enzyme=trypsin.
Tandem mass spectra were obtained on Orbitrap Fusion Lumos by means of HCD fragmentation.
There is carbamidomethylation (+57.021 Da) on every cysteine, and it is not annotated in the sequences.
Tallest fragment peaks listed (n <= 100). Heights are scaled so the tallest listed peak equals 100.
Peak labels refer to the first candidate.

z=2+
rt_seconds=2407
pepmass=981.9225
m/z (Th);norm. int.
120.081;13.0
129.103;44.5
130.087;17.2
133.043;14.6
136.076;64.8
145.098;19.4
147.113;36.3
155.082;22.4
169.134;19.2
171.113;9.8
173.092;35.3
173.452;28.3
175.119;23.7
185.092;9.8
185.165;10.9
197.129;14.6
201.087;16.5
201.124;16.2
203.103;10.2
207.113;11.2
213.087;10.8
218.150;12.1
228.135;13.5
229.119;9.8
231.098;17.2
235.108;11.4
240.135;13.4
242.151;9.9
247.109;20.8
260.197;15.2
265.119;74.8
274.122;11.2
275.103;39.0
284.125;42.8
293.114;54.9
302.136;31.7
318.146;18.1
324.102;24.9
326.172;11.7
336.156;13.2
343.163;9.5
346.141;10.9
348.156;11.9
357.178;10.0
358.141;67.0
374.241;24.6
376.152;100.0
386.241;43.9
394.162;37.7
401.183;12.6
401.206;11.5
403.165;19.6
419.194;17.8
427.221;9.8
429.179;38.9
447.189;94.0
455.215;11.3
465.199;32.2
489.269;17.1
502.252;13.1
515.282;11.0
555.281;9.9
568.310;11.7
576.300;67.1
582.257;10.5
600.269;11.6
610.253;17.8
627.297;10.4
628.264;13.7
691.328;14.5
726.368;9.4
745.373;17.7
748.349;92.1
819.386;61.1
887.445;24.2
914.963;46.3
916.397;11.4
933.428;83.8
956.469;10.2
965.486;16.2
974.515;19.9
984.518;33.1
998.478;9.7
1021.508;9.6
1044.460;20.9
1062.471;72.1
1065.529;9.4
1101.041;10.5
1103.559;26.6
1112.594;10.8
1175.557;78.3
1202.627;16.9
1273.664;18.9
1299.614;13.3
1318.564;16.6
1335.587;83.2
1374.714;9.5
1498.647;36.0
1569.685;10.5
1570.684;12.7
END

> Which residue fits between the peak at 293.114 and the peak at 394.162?
The interval measures 101.048 and matches threonine (T), residue mass 101.048.

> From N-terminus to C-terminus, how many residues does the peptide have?
17 residues in total.

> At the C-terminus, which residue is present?
That is lysine (K).

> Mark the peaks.
129.103 y1-H2O, 130.087 y1-NH3, 133.043 immonium C(cam), 136.076 immonium Y, 145.098 internal-TA-CO, 147.113 y1, 155.082 internal-TA-H2O, 173.092 internal-TA, 207.113 internal-AY-CO, 228.135 internal-NL, 235.108 internal-AY, 260.197 y2, 265.119 a2, 274.122 internal-CL, 275.103 b2-H2O, 293.114 b2, 318.146 internal-YTA-H2O, 324.102 internal-YC, 336.156 internal-YTA, 343.163 internal-DNL, 357.178 internal-LEN, 374.241 y3, 376.152 b3-H2O, 394.162 b3, 403.165 internal-CLE, 447.189 b4-H2O, 465.199 b4, 489.269 y4, 576.300 y5, 600.269 a5, 610.253 b5-H2O, 628.264 b5, 691.328 y6, 748.349 y7, 819.386 y8, 916.397 y9-NH3, 933.428 y9, 1044.460 y10-H2O, 1062.471 y10, 1175.557 y11, 1318.564 y12-NH3, 1335.587 y12, 1498.647 y13, 1569.685 y14, 1570.684 y14 M+1

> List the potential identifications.
EYTAYCLENAGDSDNLK
Match probability: 99%

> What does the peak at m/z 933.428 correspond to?
Peak m/z 933.428 -> y9: the last 9 residues (NAGDSDNLK), charge 1+.